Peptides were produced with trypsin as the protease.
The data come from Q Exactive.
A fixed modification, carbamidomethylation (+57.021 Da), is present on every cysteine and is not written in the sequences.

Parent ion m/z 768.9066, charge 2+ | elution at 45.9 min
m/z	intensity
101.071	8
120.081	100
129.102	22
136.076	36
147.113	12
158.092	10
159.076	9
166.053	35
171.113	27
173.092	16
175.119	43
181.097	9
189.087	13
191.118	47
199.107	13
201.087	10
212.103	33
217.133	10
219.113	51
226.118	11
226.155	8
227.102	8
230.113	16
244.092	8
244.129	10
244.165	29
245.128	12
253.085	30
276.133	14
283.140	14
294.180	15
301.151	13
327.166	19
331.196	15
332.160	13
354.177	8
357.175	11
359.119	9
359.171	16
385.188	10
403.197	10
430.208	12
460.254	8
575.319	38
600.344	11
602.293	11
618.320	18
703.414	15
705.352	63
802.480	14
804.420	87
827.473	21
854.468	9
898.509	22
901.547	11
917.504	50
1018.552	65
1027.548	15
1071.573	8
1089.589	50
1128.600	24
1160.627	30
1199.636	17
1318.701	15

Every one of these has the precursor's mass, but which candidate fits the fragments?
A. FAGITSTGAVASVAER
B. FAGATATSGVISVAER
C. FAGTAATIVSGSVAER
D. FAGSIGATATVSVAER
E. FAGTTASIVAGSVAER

C
Tally of matched b and y ions: 4 for A, 7 for B, 11 for C, 5 for D and 6 for E.

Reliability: 99%
Matched peaks:
m/z 175.119: y_1
m/z 618.320: y_6
m/z 705.352: y_7
m/z 804.420: y_8
m/z 917.504: y_9
m/z 1018.552: y_10
m/z 1089.589: y_11
m/z 1160.627: y_12
m/z 1318.701: y_14
m/z 219.113: b_2
m/z 276.133: b_3
m/z 158.092: y_1-NH3
m/z 1071.573: y_11-H2O
m/z 359.171: b_4-H2O
m/z 430.208: b_5-H2O
m/z 602.293: b_7-H2O
m/z 191.118: a_2
m/z 159.076: int GT
m/z 171.113: int VA
m/z 173.092: int TA
m/z 201.087: int AE
m/z 212.103: int AGT-H2O
m/z 226.118: int TAA-H2O
m/z 230.113: int AGT
m/z 244.129: int TAA
m/z 301.151: int AGTA
m/z 120.081: imm. F